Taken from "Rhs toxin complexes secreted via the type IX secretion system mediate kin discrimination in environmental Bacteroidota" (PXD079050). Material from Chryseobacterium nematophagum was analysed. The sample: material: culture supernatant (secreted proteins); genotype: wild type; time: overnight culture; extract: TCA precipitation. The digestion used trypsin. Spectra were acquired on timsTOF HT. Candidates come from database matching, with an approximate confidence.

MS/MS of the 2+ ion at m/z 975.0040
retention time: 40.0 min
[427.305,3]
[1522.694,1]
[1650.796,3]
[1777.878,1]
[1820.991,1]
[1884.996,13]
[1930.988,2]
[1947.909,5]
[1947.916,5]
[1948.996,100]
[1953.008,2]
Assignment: GIKKPIEFM[Oxidation]IYFM[Oxidation]DGK (60%)
Measured neutral mass: 1947.993 Da
Peak annotations:
427.31  b4
1522.69  y12
1650.80  y13
1949.00  p